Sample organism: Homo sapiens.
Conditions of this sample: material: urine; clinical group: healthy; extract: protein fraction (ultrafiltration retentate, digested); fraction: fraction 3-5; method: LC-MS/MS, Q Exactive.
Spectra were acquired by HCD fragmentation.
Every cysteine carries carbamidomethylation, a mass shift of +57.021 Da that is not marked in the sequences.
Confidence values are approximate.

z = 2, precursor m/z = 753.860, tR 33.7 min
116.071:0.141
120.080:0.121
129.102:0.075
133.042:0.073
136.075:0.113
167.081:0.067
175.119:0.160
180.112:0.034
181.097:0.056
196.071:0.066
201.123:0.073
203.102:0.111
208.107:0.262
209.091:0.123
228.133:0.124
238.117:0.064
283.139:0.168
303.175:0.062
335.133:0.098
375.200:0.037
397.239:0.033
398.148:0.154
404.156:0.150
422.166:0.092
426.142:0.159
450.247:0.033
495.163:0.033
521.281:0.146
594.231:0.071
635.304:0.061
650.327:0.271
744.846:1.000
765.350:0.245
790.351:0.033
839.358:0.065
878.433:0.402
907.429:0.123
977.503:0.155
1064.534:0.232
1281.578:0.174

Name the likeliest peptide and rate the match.
QPGCSVLDEAFQR (high)

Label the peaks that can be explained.
precursor-H2O++	744.846
y7	878.433
y5	650.327
b2-H2O	208.107
y6	765.350
y9	1064.534
y11	1281.578
b3	283.139
y1	175.119
b4-NH3	426.142
y8	977.503
int GCSV	404.156
y4	521.281
b2-NH3	209.091
imm(F)	120.080
imm(C(cam))	133.042
b8-H2O	839.358
y2	303.175
y3	450.247

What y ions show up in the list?
y1, y2, y3, y4, y5, y6, y7, y8, y9 and y11.

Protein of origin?
Beta-hexosaminidase subunit alpha (HEXA, P06865), residues 55 to 67.

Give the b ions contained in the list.
b3.

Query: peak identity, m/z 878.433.
m/z 878.433 is identified as y7, representing the last 7 residues (LDEAFQR), charge 1+.